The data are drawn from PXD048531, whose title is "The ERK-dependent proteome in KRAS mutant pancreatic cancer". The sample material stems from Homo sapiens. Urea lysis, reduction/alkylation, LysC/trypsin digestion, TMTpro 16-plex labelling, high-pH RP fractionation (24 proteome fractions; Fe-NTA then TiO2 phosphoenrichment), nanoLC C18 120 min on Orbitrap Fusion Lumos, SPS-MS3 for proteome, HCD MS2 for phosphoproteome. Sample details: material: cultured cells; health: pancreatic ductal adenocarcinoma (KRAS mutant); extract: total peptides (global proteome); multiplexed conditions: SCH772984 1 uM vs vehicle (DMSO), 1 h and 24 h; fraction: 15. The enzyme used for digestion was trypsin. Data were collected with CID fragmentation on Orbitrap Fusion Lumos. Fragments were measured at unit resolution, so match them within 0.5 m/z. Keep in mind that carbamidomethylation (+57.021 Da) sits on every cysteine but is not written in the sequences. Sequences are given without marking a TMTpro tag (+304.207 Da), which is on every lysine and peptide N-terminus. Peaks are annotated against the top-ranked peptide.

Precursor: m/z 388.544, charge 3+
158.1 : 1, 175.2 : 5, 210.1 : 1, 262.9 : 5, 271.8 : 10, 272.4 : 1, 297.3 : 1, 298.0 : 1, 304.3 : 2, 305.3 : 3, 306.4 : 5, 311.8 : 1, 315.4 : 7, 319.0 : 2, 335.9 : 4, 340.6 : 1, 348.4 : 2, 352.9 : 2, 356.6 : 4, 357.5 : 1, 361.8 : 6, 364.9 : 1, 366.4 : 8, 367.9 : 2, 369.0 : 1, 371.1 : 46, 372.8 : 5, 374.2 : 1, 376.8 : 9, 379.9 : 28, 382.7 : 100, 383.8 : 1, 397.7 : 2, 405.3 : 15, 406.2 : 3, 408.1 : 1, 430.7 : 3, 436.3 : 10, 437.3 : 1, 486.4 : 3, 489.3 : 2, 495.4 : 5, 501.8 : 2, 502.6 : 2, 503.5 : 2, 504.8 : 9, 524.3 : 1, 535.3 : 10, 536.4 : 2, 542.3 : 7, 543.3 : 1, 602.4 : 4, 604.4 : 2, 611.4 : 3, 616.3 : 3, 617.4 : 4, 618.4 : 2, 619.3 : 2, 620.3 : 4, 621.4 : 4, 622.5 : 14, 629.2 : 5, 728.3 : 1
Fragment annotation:
- 175.2: y1
- 304.3: y2
- 405.3: y3
- 542.3: y4
- 271.8: y4++
- 629.2: y5
- 315.4: y5++
- 436.3: b1
- 535.3: b2
- 622.5: b3
- 495.4: b6++
- 604.4: b3-H2O
- 371.1: b4-H2O++
- 382.7: p-H2O+++
- 406.2: y3 isotope
- 437.3: b1 isotope
- 536.4: b2 isotope
- 543.3: y4 isotope
Plausible peptides:
#1 MVSHTER	99%
Mods: only the fixed ones | Molecular formula: C42[13C]7H83N13[15N]2O15S | Calculated mass: 1162.6089 Da | Bonds covered: 6 of 6 | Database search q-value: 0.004 | Protein match: Interleukin enhancer-binding factor 3 (ILF3, Q12906) | Position in protein: 34-40 | Specificity: one end was not made by the enzyme | Stretches of unproven order: none